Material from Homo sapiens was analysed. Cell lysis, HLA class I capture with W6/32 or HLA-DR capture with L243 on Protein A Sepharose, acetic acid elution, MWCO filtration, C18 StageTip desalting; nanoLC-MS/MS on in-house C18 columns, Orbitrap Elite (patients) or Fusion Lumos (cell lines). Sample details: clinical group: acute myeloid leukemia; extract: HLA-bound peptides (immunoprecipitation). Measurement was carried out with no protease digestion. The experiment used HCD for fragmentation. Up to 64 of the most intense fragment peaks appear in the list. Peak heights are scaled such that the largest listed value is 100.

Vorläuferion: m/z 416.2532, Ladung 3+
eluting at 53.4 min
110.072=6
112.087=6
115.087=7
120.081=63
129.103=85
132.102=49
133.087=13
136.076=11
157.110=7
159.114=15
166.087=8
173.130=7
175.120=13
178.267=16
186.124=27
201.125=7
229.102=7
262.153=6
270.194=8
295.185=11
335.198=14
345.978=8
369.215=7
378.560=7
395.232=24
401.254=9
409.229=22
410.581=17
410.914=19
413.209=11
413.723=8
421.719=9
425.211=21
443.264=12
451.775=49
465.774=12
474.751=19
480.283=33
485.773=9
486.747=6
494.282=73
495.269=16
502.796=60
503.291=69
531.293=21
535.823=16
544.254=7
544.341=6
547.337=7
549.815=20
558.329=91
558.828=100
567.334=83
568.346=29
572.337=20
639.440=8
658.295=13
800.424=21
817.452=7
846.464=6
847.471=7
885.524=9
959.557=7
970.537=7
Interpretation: RIYRPMIGKL [very high, 99%]
Mods: none | Calculated monoisotopic mass: 1245.7380 Da | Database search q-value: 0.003 | Source protein: 2-5A-dependent ribonuclease (RNASEL, Q05823) | Protein positions: 352-361 | Species: Homo sapiens | Neutral mass: 1245.738 Da | Residues the ladder does not order: R1-I2, Y3-R4, P5-M6
Labelled peaks: 132.102 y1+ +L; 159.114 y3++ +GK; 270.194 b2+ +RI; 295.185 b4++ +YR; 817.452 b6+ +PM; 409.229 b6++; 465.774 b7++ +I; 494.282 b8++ +G; 558.329 b9++ +K; 572.337 b4-NH3+; 335.198 b5-NH3++; 800.424 b6-NH3+; 970.537 b8-NH3+; 485.773 b8-NH3++; 549.815 b9-NH3++; 410.581 precursor-NH3+++; 112.087 Imm-R-NH3; 136.076 Imm-Y; 410.914 precursor-NH3+++ iso1; 558.828 b9++ iso1